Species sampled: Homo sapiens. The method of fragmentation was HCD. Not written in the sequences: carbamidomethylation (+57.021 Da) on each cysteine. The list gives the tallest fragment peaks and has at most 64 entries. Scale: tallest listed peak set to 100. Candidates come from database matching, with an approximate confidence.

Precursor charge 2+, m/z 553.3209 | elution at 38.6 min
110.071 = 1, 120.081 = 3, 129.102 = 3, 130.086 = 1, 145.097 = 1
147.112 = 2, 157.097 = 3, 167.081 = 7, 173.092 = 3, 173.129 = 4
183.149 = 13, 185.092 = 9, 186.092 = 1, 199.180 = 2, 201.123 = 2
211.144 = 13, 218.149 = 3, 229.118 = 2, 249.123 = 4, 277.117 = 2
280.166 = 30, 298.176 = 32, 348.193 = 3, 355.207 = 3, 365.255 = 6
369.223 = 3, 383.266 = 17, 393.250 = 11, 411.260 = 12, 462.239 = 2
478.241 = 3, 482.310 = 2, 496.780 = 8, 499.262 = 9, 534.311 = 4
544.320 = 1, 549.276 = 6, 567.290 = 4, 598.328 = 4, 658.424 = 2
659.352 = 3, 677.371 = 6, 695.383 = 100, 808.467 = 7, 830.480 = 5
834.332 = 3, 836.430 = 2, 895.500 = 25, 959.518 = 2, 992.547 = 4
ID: LPSLPVGSHAK
Match confidence: very strong, 99%
Modified residues: none; Theoretical neutral mass: 1104.6291 Da; Explained intensity: 85%; Bonds covered: 9 of 10; Protein: Gastric inhibitory polypeptide (GIP, P09681); Protein's organism: Homo sapiens; Precursor neutral mass: 1104.627 Da; Stretches of unproven order: G7-S8
Peak annotations: 110.071 [imm. H]; 129.102 [y1-H2O]; 130.086 [y1-NH3]; 147.112 [y1]; 157.097 [internal VG]; 167.081 [internal PS-H2O]; 183.149 [a2]; 185.092 [internal PS]; 201.123 [y2-NH3]; 211.144 [b2]; 218.149 [y2]; 280.166 [b3-H2O]; 298.176 [b3]; 348.193 [y7(2+)]; 355.207 [y3]; 383.266 [a4]; 393.250 [b4-H2O]; 411.260 [b4]; 478.241 [internal PVGSH]; 496.780 [y10(2+)]; 499.262 [y5]; 544.320 [parent-H2O(2+)]; 549.276 [internal PVGSHA]; 598.328 [y6]; 677.371 [y7-H2O]; 695.383 [y7]; 808.467 [y8]; 895.500 [y9]; 959.518 [b10]; 992.547 [y10]